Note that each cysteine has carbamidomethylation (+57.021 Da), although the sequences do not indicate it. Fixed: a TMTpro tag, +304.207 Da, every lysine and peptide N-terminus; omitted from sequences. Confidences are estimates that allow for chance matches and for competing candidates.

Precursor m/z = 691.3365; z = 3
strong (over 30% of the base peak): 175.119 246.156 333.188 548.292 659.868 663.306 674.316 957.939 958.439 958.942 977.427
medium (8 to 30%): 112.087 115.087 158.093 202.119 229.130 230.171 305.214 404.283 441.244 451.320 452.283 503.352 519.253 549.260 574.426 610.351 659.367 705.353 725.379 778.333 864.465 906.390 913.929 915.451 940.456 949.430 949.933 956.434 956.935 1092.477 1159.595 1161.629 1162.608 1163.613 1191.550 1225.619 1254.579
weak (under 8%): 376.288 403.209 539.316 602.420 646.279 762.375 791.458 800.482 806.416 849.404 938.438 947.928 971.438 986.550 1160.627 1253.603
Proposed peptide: FSADRVDAQDNSSEAR
How sure: firm
PTMs: only the fixed ones
Formula: C78[13C]7H135N25[15N]2O33
Error: -0.7 ppm
Share of listed intensity explained: 39%
Bond coverage: 13 of 15
Peak assignments: 112.087 is imm R-NH3, 158.093 is y1-NH3, 175.119 is y1, 229.130 is y2-NH3, 246.156 is y2, 305.214 is cleaved tag, 441.244 is b5++, 452.283 is b1, 539.316 is b2, 548.292 is b7++, 549.260 is y5, 610.351 is b3, 646.279 is y6-NH3, 663.306 is y6, 674.316 is y12++, 705.353 is b10++, 725.379 is b4, 762.375 is b11++, 778.333 is y7, 849.404 is b13++, 906.390 is y8, 913.929 is b14++, 977.427 is y9

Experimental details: The sample under study is from Arabidopsis thaliana. Experimental condition: material: seedlings; medium: MS solid medium. Protease used: trypsin. Instrument: Q Exactive HF (fragmentation by HCD).